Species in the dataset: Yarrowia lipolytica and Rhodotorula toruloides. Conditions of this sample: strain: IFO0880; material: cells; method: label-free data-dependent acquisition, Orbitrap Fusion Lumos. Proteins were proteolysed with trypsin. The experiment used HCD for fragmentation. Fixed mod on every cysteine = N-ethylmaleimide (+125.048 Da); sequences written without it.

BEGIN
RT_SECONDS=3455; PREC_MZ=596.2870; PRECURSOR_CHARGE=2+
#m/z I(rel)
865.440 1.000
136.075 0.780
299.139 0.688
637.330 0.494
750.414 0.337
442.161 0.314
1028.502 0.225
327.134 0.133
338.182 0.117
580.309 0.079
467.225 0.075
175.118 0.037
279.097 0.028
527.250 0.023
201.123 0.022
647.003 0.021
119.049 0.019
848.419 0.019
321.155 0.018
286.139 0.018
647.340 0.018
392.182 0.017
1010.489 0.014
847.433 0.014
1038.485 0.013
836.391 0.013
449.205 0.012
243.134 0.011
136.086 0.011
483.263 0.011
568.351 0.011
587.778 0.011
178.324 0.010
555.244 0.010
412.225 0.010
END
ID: YYDLGLEYR - more likely than not or YYDLGIEYR - less likely
Identified fragments, assuming the first: Imm-Y (136.075) | y1 (175.118) | int(LE) (243.134) | int(YD) (279.097) | int(DLG) (286.139) | a2 (299.139) | y2-NH3 (321.155) | b2 (327.134) | y2 (338.182) | int(YDL) (392.182) | b3 (442.161) | int(YDLG) (449.205) | y3 (467.225) | a4 (527.250) | b4 (555.244) | y4 (580.309) | precursor-NH3(2+) (587.778) | y5 (637.330) | y6 (750.414) | y7-H2O (847.433) | y7-NH3 (848.419) | y7 (865.440) | y8-H2O (1010.489) | y8 (1028.502)